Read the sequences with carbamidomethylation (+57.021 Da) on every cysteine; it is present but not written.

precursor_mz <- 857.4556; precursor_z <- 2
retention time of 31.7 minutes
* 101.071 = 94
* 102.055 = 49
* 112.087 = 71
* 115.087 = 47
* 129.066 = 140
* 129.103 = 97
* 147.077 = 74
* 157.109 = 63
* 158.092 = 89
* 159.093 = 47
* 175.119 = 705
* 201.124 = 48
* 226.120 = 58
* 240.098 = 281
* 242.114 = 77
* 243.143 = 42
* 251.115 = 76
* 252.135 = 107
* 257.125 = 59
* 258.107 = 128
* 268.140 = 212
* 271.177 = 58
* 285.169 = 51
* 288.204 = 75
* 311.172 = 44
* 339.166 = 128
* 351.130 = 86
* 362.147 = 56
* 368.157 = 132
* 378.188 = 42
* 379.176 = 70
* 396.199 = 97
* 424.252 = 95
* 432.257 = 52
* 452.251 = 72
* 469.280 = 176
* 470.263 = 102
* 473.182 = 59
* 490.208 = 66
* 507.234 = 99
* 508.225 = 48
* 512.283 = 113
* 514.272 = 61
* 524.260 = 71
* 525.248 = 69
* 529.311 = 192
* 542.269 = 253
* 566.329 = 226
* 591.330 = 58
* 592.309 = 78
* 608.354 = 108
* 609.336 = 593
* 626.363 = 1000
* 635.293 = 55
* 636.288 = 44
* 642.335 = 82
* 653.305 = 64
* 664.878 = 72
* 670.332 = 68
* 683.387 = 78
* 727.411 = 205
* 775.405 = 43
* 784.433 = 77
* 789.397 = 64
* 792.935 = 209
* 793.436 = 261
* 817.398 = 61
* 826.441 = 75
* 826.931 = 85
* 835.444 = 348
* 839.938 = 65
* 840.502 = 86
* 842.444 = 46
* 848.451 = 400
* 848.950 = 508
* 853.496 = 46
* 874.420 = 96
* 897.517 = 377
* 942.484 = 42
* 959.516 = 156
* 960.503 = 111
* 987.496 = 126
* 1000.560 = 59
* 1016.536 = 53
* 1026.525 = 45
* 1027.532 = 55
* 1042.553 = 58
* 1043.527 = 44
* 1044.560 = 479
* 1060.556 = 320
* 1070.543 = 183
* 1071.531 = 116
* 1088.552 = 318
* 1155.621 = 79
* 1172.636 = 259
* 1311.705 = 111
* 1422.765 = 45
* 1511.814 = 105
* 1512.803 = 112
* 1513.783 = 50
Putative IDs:
1. EQQRQFGLTPPGSLR [secure, 99%]
Modifications: none
Mass error: +0.5 ppm
Share of listed intensity explained: 65%
Backbone bonds with an ion: 13 of 14
Order not fixed by the main ion series: G12-S13
Annotation:
imm Q: 101.071
a1: 102.055
imm R-17: 112.087
y1-18: 157.109
y1-17: 158.092
y1: 175.119
internal-SL: 201.124
b2-18: 240.098
internal-PGS: 242.114
internal-PPG: 252.135
internal-QQ: 257.125
b2: 258.107
y2-17: 271.177
internal-QR: 285.169
y2: 288.204
internal-PPGS: 339.166
b3-18: 368.157
y4: 432.257
internal-PPGSL: 452.251
y5-17: 512.283
a4: 514.272
b4-18: 524.260
b4-17: 525.248
y5: 529.311
b4: 542.269
y6-18: 608.354
y6-17: 609.336
y6: 626.363
a5: 642.335
b5-17: 653.305
y12^2: 664.878
b5: 670.332
y7: 727.411
a6: 789.397
y14^2: 792.935
y14^2+i: 793.436
b6: 817.398
y8: 840.502
p-18^2: 848.451
p-17^2: 848.950
b7: 874.420
y9: 897.517
b8: 987.496
a9: 1060.556
b9-18: 1070.543
b9-17: 1071.531
b9: 1088.552
y11-17: 1155.621
y11: 1172.636

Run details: The sample: run type: standard. Fragmented using HCD. These are synthetic peptides, not a digest.